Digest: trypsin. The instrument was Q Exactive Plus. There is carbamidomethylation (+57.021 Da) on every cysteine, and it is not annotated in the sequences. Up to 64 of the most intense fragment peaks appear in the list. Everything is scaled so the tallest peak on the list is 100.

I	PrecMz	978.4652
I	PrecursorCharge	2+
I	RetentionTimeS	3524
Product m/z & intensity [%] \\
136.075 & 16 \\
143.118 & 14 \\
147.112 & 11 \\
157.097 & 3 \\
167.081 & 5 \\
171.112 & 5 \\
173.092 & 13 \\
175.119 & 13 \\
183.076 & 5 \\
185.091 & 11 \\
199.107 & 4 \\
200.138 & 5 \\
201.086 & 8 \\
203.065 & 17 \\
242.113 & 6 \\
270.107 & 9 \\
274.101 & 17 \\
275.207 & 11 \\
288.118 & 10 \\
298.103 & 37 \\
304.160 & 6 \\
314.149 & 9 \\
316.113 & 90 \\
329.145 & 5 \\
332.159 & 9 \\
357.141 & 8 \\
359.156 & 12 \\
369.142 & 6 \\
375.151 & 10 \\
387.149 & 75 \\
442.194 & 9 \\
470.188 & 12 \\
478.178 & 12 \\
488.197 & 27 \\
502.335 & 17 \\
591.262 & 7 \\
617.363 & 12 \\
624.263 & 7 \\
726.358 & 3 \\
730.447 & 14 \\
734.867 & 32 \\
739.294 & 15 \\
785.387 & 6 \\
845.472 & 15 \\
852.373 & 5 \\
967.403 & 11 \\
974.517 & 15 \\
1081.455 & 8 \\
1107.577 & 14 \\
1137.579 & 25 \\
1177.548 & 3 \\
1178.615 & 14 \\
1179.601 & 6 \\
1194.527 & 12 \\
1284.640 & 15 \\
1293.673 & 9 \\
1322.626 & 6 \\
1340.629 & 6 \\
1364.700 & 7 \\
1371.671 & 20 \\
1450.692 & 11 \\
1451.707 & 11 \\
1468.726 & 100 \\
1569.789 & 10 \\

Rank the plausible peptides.
- [Acetyl]-ASDATPSFYEDIDNLKK (confident)

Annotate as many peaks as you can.
ion	m/z
y12	1468.726
b3	316.113
b4	387.149
b3-H2O	298.103
y12²⁺	734.867
b5	488.197
y9	1137.579
y11	1371.671
y4	502.335
int(SDA)	274.101
int(SD)	203.065
imm. Y	136.075
y10	1284.640
int(PSFYED)	739.294
y7	845.472
y8	974.517
y6	730.447
a2	173.092
y5	617.363
a4	359.156
b5-H2O	470.188
y12-NH3	1451.707
y2	275.207
int(PS)	185.091
y1	147.112
y13	1569.789
a3	288.118
int(SDAT)	375.151
int(PSF-H2O)	314.149
int(PSF)	332.159
b2	201.086
int(PSFYE)	624.263
y13²⁺	785.387
b4-H2O	369.142
int(TP-CO)	171.112
b2-H2O	183.076
int(PS-H2O)	167.081
int(TP)	199.107
int(PS-CO)	157.097
y12-NH3²⁺	726.358

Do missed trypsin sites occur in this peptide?
Yes, 1; the enzyme did not cut after K16.

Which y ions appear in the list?
y1, y2, y4, y5, y6, y7, y8, y9, y10, y11, y12 and y13.

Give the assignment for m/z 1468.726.
m/z 1468.726: y12, the last 12 residues (PSFYEDIDNLKK), charge 1+.